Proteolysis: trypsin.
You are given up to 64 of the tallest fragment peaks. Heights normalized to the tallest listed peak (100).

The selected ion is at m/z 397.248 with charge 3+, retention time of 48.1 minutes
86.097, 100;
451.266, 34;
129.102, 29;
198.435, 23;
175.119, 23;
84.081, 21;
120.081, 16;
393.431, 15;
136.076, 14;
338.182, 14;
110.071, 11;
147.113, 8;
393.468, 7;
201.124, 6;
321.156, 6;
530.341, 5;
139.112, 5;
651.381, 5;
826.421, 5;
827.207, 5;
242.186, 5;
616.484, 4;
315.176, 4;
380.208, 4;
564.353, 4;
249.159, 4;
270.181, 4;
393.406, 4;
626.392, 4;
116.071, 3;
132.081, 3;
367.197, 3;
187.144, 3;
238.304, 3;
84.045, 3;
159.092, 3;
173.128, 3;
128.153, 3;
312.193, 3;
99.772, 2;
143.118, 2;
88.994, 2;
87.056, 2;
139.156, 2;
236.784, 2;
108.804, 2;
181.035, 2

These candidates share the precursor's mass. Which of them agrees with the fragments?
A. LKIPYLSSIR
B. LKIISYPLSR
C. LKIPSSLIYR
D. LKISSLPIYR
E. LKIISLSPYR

Candidate C, LKIPSSLIYR. b and y ion matches: 2 for A, 2 for B, 8 for C, 4 for D and 3 for E.

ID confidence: 0.99
Peak labels: 175.119 y1, 338.182 y2, 451.266 y3, 564.353 y4, 651.381 y5, 242.186 b2, 270.181 b5^2, 626.392 b6, 321.156 y2-NH3, 173.128 internal SL-CO, 201.124 internal SL, 84.081 imm(K-NH3), 86.097 imm(L/I), 136.076 imm(Y)